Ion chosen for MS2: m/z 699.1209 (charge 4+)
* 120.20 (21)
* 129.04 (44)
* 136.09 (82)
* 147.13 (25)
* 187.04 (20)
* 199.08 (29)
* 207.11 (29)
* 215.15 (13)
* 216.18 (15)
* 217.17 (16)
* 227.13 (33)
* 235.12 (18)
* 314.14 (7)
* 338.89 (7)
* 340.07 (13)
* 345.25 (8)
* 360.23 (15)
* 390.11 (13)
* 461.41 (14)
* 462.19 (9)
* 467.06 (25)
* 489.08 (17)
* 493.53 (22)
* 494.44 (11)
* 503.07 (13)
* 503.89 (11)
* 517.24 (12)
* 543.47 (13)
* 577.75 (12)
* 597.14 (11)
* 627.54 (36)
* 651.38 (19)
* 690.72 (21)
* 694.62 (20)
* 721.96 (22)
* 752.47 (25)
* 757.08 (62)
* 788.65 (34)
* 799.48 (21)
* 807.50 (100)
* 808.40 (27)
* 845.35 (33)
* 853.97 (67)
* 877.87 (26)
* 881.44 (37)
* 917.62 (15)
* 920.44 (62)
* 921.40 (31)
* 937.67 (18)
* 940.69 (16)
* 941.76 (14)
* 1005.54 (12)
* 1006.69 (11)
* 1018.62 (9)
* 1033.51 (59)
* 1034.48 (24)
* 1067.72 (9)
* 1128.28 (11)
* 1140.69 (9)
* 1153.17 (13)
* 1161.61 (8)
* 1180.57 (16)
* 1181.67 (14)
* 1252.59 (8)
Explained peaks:
147.13 y1 +K
360.23 y4 +GGV
489.08 y5 +E
543.47 y10^2+
651.38 y12^2+ +TD
467.06 y13^3+ +P
757.08 y14^2+ +N
881.44 y16^2+ +FT
937.67 y17^2+ +L
853.97 y23^3+
235.12 b2 +YA
338.89 b6^2+
920.44 b8 +ML
1033.51 b9 +L
517.24 b9^2+
1180.57 b10 +F
1153.17 b20^2+
129.04 y1-H2O
217.17 b2-H2O
788.65 b14-H2O^2+
207.11 a2
1005.54 a9
807.50 y15^2+ or b7
694.62 p-H2O^4+
120.20 immonium F
136.09 immonium Y
921.40 b8 M+1
1034.48 b9 M+1
1181.67 b10 M+1
Likeliest peptide: YAGERVMLLFTNPTDVERLVEGGVK
Assignment confidence: toss-up
Also possible: YAGERVMLLFTNPTDVERIVEGGVK [toss-up]
Neutral mass: 2792.454 Da

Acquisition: The sample was digested using trypsin. Measured on Orbitrap Fusion (HCD). Fragment masses are of low resolution, good to about 0.5 m/z.